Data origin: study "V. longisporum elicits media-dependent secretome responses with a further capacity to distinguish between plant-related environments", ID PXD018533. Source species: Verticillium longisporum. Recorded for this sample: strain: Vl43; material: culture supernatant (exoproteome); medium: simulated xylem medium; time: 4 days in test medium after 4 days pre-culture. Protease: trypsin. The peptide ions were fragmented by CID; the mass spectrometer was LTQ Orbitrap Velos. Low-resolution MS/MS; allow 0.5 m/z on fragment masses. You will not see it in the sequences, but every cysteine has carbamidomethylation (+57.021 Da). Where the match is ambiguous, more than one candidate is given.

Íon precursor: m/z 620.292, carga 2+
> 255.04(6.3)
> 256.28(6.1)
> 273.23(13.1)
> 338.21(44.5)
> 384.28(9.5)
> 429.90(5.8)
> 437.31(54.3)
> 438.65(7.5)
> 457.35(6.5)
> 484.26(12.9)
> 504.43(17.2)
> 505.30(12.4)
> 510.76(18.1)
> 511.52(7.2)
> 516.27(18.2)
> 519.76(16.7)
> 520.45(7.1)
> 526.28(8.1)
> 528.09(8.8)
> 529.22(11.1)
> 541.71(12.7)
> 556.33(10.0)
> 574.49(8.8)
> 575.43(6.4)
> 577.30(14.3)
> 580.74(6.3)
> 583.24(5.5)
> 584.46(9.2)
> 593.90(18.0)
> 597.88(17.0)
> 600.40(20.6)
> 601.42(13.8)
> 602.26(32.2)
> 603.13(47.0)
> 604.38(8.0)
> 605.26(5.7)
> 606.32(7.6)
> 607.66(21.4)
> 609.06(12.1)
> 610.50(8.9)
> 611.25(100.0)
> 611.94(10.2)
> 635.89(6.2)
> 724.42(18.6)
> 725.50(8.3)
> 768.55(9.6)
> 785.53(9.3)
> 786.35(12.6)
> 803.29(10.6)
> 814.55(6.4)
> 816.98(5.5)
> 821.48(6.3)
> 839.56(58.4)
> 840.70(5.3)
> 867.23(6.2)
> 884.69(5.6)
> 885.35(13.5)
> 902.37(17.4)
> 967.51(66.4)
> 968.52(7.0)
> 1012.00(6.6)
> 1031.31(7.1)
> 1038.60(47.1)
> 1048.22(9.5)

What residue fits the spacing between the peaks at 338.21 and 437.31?
The spacing comes out at 99.10. That corresponds to valine (V), residue mass 99.07.

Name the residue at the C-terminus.
Arginine, symbol R.

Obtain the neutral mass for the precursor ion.
1238.569 Da = 2 × (m/z − 1.00728).

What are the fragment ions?
y2 +YR (338.21) | y3 +V (437.31) | y5 +TW (724.42) | y6 +D (839.56) | y7 +Q (967.51) | y7 2+ (484.26) | y8 +A (1038.60) | y8 2+ (519.76) | b3 +SNA (273.23) | b5 +QD (516.27) | b7 +TW (803.29) | b8 +V (902.37) | y4-NH3 (606.32) | y6-H2O (821.48) | b3-H2O (255.04) | b4-NH3 (384.28) | b7-NH3 (786.35) | b8-NH3 (885.35) | parent-H2O 2+ (611.25) | y5 isotope (725.50) | y6 isotope (840.70) | y7 isotope (968.52)

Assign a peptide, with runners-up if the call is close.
{"SNAQDTWVYR": "secure, 99%"}

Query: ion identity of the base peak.
The ion at m/z 611.25 is parent-H2O 2+, corresponding to the whole peptide after loss of water.